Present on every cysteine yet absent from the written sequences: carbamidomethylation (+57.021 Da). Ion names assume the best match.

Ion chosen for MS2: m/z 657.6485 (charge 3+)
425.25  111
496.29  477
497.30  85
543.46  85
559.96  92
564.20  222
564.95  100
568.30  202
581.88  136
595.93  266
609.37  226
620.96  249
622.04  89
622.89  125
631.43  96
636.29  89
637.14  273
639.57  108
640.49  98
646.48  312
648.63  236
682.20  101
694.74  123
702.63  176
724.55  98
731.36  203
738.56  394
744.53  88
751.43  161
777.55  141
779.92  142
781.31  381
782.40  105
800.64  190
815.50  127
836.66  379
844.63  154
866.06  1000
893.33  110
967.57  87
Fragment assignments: 425.25 -> y3 +SYR, 496.29 -> y4 +A, 609.37 -> y5 +I, 781.31 -> y7 +N[+0.9840]G, 967.57 -> y9 +DA, 564.20 -> y10(2+) +C, 620.96 -> y11(2+) +L, 702.63 -> y12(2+) +Y, 800.64 -> y14(2+) +PV, 568.30 -> b5, 731.36 -> b6 +Y, 844.63 -> b7 +L, 595.93 -> b10(2+) +CDA, 738.56 -> b13(2+) +N[+0.9840]GI, 497.30 -> y4 13C, 782.40 -> y7 13C
Suggested sequence: KDQPVYLCDAN[+0.9840]GIASYR
Probability correct: 98%
Chemical formula: C85H131N23O29S
Calculated monoisotopic mass: 1969.9204 Da
Bonds covered: 9 of 16
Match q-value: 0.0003
Measured neutral mass: 1969.924 Da

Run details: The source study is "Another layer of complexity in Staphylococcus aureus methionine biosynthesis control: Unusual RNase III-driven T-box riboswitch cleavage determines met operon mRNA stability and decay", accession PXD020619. Sample origin: Staphylococcus aureus subsp. aureus str. Newman. Conditions of this sample: strain: Newman; material: cells; medium: chemically defined medium without methionine; treatment: methionine addition after methionine deprivation; dose: 10 mM methionine; time: 240 min after methionine addition; method: Orbitrap Elite, label-free. Enzyme: trypsin. Fragmentation = CID. Fragments were measured at unit resolution, so match them within 0.5 m/z.